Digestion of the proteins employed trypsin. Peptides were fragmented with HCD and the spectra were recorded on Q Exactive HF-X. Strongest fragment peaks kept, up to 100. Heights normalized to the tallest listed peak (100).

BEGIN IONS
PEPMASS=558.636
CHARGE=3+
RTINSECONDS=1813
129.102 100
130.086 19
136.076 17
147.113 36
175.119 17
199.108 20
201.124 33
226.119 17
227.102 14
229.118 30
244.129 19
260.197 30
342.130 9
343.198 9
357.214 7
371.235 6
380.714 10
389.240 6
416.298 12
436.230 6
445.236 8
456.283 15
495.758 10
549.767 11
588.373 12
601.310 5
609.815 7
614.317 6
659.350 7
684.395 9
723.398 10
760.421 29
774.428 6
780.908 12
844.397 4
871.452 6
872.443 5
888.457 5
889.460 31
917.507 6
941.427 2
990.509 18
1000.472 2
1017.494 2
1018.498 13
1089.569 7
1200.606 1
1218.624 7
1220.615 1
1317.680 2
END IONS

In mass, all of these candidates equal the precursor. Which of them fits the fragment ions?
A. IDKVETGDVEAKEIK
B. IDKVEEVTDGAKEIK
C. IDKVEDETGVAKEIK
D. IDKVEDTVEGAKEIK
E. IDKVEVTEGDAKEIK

E; IDKVEVTEGDAKEIK.

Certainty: almost certain, 99%
Peak labels: 129.102 = y1-H2O+, 130.086 = y1-NH3+, 147.113 = y1+, 201.124 = a2+, 229.118 = b2+, 244.129 = DK internal, 260.197 = y2+, 343.198 = y6-H2O++, 357.214 = b3+, 380.714 = y7++, 389.240 = y3+, 436.230 = y8-H2O++, 445.236 = y8++, 456.283 = b4+, 495.758 = y9++, 588.373 = y5+, 609.815 = y11++, 659.350 = y12++, 684.395 = b6+, 723.398 = y13++, 760.421 = y7+, 780.908 = y14++, 871.452 = y8-H2O+, 872.443 = y8-NH3+, 889.460 = y8+, 990.509 = y9+, 1200.606 = y11-H2O+, 1218.624 = y11+, 1317.680 = y12+